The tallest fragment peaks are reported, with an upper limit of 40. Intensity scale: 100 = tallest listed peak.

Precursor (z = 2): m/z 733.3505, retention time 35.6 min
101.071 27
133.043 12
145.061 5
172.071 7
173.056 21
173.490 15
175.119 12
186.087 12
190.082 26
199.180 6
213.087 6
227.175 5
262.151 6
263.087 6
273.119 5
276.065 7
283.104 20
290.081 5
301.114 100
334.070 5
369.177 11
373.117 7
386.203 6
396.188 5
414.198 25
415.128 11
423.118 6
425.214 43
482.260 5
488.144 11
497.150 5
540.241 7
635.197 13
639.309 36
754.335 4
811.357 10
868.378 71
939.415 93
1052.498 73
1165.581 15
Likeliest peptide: DGQILAGGDVDYSR, probability 99%
Modifications: none; Share of listed intensity explained: 79%; Backbone bonds with an ion: 12 of 13; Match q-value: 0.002; Measured neutral mass: 1464.686 Da; Cleavage: one end was not made by the enzyme; Residues whose order the peaks leave open: D1-G2
Ion assignments: y1 at 175.119, y2 at 262.151, y3 at 425.214, y4 at 540.241, y5 at 639.309, y6 at 754.335, y7 at 811.357, y8 at 868.378, y9 at 939.415, y10 at 1052.498, y11 at 1165.581, b2 at 173.056, b3 at 301.114, b4 at 414.198, b3-H2O at 283.104, b4-H2O at 396.188, a2 at 145.061, a3 at 273.119, a4 at 386.203, internal GQ at 186.087, internal IL-CO at 199.180, internal IL at 227.175, Q immonium at 101.071

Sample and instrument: The proteins were cleaved with trypsin. For these measurements the instrument was Orbitrap Fusion and fragmentation was done by HCD.